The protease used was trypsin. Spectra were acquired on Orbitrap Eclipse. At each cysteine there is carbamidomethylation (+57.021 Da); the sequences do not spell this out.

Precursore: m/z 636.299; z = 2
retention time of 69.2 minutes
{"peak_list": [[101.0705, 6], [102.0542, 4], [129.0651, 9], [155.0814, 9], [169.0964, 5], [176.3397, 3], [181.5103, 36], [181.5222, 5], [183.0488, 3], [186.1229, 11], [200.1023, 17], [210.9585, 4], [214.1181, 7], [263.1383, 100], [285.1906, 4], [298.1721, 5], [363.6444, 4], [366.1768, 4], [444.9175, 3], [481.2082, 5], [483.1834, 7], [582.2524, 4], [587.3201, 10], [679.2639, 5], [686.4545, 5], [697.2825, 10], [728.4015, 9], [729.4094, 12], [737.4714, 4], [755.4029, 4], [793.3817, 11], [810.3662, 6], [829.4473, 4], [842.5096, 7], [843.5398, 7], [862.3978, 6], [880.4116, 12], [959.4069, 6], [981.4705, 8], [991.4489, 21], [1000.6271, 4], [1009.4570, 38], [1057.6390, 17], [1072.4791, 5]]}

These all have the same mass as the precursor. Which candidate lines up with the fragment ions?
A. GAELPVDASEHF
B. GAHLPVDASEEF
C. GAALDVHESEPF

C, namely GAALDVHESEPF.

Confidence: almost certain
What each peak is: [(263.1383, "y2"), (1009.4570, "b10"), (991.4489, "b10-H2O"), (200.1023, "b3"), (880.4116, "b9"), (793.3817, "b8"), (129.0651, "b2"), (483.1834, "int(HESE)"), (862.3978, "b9-H2O"), (959.4069, "y8"), (101.0705, "a2"), (366.1768, "int(VHE)"), (102.0542, "immonium E")]